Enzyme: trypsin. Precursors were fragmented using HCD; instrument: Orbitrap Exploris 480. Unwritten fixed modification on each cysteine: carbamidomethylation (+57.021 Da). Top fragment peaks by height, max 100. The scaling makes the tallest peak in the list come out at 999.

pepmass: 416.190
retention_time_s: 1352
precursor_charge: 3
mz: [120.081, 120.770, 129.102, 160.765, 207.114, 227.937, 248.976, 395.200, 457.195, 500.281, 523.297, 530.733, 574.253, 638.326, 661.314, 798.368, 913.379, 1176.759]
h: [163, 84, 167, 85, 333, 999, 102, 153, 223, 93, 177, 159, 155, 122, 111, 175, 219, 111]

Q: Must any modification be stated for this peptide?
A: No, none.

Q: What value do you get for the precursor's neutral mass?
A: 1245.548 Da, where the mass equals 3 times (m/z − 1.00728).

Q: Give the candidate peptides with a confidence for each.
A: {"VSFDCDKGYR": 0.99}

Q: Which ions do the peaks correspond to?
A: 120.081 imm F | 395.200 y3 | 457.195 y7(2+) | 523.297 y4 | 530.733 y8(2+) | 574.253 y9(2+) | 638.326 y5 | 798.368 y6 | 913.379 y7

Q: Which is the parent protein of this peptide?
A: Complement component receptor 1-like protein (GW7_07550, G5BP08, Heterocephalus glaber), residues 1311 to 1320; the same sequence is also encoded elsewhere (other genes: 1).

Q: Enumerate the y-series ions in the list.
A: y3, y4, y5, y6, y7, y8 and y9.